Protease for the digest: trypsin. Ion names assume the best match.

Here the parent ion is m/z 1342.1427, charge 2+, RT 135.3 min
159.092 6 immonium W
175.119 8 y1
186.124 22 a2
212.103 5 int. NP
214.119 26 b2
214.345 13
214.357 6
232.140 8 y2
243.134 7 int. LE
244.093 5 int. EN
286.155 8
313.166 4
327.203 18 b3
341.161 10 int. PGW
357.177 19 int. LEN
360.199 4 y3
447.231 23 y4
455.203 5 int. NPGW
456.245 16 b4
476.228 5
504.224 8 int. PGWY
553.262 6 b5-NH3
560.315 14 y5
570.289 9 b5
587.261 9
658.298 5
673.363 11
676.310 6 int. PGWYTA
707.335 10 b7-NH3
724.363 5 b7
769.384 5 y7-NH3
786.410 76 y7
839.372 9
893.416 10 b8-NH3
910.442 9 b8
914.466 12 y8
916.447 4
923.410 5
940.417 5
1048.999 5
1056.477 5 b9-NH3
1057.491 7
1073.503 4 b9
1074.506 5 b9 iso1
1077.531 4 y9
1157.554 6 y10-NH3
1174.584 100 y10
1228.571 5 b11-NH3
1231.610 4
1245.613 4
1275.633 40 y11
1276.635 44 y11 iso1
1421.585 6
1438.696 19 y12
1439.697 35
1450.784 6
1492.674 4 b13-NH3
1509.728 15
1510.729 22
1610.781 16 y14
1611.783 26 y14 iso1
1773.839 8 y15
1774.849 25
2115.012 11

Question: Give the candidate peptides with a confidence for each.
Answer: NVLENPGWYTAYTPYQPEISQGR (prob. 0.99)